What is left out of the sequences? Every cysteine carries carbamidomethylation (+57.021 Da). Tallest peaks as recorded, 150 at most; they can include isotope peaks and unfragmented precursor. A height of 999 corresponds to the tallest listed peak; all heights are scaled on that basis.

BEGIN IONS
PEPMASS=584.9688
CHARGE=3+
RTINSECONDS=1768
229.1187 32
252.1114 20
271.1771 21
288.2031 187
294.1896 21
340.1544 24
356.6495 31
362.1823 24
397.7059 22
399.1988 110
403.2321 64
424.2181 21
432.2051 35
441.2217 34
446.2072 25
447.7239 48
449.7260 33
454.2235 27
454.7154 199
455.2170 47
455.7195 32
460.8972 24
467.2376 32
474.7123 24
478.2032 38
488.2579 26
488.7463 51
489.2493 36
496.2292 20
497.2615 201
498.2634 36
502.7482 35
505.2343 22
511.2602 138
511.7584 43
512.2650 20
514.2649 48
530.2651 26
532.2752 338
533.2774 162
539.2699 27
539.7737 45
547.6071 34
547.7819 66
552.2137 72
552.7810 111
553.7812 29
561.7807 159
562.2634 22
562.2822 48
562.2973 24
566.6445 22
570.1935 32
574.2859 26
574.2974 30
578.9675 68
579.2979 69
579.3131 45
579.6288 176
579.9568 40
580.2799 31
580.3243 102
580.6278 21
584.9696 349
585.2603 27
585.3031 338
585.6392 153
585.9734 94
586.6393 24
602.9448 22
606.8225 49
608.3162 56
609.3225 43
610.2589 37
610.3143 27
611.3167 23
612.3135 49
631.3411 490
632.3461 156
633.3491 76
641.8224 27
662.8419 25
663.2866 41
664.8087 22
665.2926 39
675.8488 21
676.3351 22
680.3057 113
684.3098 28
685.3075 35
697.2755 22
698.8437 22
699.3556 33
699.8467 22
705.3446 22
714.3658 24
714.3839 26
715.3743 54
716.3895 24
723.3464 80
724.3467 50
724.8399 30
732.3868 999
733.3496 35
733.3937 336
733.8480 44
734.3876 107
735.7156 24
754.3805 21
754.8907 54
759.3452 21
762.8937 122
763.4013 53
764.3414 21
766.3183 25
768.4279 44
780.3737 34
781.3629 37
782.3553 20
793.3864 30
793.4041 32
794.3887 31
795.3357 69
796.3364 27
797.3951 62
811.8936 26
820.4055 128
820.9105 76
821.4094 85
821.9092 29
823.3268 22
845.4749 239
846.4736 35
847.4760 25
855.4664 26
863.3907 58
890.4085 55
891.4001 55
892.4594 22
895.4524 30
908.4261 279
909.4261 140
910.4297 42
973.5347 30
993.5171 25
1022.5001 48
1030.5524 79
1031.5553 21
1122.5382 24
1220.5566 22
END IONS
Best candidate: LDKNHDGQITVEDLR
Estimated confidence: 0.99
Elemental formula: C73H121N23O27
Monoisotopic mass: 1751.8802 Da
Matched intensity: 67%
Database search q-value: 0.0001
Fragment assignments:
- y2, 288.2031
- y3, 403.2321
- y4, 532.2752
- y5, 631.3411
- y6, 732.3868
- y7, 845.4749
- y8, 973.5347
- y9, 1030.5524
- y11²⁺, 641.8224
- y12²⁺, 698.8437
- y13²⁺, 762.8937
- y14²⁺, 820.4055
- b2, 229.1187
- b5, 608.3162
- b6, 723.3464
- b7, 780.3737
- b8, 908.4261
- b8²⁺, 454.7154
- b9²⁺, 511.2602
- b10²⁺, 561.7807
- b13²⁺, 733.3496
- y2-NH3, 271.1771
- y4-H2O, 514.2649
- y6-H2O, 714.3839
- y13-NH3²⁺, 754.3805
- y14-NH3²⁺, 811.8936
- b8-H2O, 890.4085
- b8-NH3, 891.4001
- b8-NH3²⁺, 446.2072
- b9-NH3²⁺, 502.7482
- b10-H2O²⁺, 552.7810
- a5, 580.3243
- precursor-H2O³⁺, 578.9675
- precursor³⁺, 584.9696
- int. NH, 252.1114
- b8²⁺ iso1, 455.2170
- b8²⁺ iso2, 455.7195
- b9²⁺ iso1, 511.7584
- b9²⁺ iso2, 512.2650
- y4 iso1, 533.2774
- b10²⁺ iso1, 562.2822
- precursor-H2O³⁺ iso1, 579.2979
- precursor³⁺ iso1, 585.3031
- precursor³⁺ iso2, 585.6392
- precursor³⁺ iso3, 585.9734
- b5 iso1, 609.3225
- y5 iso1, 632.3461
- y5 iso2, 633.3491
- b6 iso1, 724.3467
- y6 iso1, 733.3937
- b13²⁺ iso1, 733.8480
- y13²⁺ iso1, 763.4013
- y14²⁺ iso1, 820.9105
- y14²⁺ iso2, 821.4094
- y14²⁺ iso3, 821.9092
- y7 iso1, 846.4736
- y7 iso2, 847.4760
- b8 iso1, 909.4261
- b8 iso2, 910.4297
- y9 iso1, 1031.5553

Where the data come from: The sample was taken from Adineta vaga. The sample: material: whole animal soluble protein extract. Protein digestion was performed with trypsin. Spectrometer: timsTOF Pro.